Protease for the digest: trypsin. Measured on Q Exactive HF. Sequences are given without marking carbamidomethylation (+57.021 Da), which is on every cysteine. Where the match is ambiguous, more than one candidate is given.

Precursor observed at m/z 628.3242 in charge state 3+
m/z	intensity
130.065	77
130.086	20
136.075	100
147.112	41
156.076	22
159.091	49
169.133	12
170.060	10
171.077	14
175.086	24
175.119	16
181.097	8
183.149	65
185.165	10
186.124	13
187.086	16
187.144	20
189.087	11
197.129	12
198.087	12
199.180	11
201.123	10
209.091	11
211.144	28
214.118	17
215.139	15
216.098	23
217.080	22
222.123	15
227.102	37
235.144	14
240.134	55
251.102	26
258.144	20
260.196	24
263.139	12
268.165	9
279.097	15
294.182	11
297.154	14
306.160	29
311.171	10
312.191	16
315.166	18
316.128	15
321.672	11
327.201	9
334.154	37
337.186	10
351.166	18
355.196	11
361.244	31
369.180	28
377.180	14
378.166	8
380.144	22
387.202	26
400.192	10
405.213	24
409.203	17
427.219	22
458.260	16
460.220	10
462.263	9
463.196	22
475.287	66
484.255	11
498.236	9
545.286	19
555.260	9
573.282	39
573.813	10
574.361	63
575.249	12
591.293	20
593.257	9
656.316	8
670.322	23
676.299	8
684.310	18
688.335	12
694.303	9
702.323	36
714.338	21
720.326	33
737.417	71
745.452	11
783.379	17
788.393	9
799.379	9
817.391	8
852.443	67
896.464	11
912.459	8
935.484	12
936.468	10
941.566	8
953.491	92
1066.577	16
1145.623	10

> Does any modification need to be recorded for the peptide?
Modifications to report: none.

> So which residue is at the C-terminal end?
Residue: lysine (K).

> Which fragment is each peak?
147.11 y1 +K, 260.20 y2 +L, 361.24 y3 +T, 475.29 y4 +N, 574.36 y5 +V, 737.42 y6 +Y, 852.44 y7 +D, 953.49 y8 +T, 1066.58 y9 +L, 258.14 b2 +EK, 405.21 b3 +F, 591.29 b4 +W, 720.33 b5 +E, 817.39 b6 +P, 130.09 y1-NH3, 458.26 y4-NH3, 935.48 y8-H2O, 936.47 y8-NH3, 1145.62 y10-H2O, 573.81 y10-NH3++, 240.13 b2-H2O, 387.20 b3-H2O, 573.28 b4-H2O, 702.32 b5-H2O, 799.38 b6-H2O, 400.19 b6-H2O++, 912.46 b7-H2O, 183.15 internal PL-CO, 186.12 internal VN-CO, 187.14 internal LT-CO, 189.09 internal TD-CO, 197.13 internal LT-H2O, 198.09 internal NT-H2O, 209.09 internal EP-H2O, 211.14 internal PL, 214.12 internal VN, 215.14 internal LT, 216.10 internal NT, 217.08 internal TD, 227.10 internal EP, 235.14 internal YV-CO, 251.10 internal DY-CO, 263.14 internal YV, 279.10 internal DY, 294.18 internal PLT-H2O, 297.15 internal VNT-H2O, 306.16 internal FW-CO, 312.19 internal PLT, 315.17 internal VNT, 316.13 internal WE, 334.15 internal FW, 377.18 internal YVN, 378.17 internal DYV, 380.14 internal TDY, 427.22 internal PLTD, 463.20 internal FWE, 136.08 Imm-Y, 159.09 Imm-W

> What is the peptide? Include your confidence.
- EKFWEPLTDYVNTLK 99%

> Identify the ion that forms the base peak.
m/z 136.075 is Imm-Y: the immonium ion of tyrosine.

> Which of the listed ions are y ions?
y1, y2, y3, y4, y5, y6, y7, y8 and y9.

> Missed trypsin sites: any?
The chain stayed uncut after K2, which makes 1.